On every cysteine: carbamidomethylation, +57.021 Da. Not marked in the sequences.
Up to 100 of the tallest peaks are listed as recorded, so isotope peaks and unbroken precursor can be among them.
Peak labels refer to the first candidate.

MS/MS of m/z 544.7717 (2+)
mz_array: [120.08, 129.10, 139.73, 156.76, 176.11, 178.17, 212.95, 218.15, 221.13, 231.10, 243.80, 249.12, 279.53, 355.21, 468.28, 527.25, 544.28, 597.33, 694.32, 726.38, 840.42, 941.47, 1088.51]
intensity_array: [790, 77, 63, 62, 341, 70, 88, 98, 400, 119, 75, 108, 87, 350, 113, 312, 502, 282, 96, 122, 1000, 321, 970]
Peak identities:
218.15 → y2
355.21 → y3
468.28 → y4
597.33 → y5
726.38 → y6
840.42 → y7
941.47 → y8
249.12 → b2
129.10 → y1-H2O
221.13 → a2
120.08 → imm(F)
Best candidate: FTNEEIHAK - 0.99
Modifications: none | Error: -0.9 ppm | Matched intensity: 57% | Cleavages seen: 7 of 8 | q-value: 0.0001 | Neutral mass: 1087.529 Da | Order taken from the database: A8-K9

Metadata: The study's record names Spodoptera frugiperda and Trichoplusia ni. Sample conditions: strain: High Five; material: cells; extract: tryptic peptides, high pH reversed-phase prefractionated; method: MaxQuant Andromeda peak list, HCD FTMS. Digestion of the proteins employed trypsin. Multiply charged fragments may be listed at their singly charged m/z, since the data were charge-deconvoluted.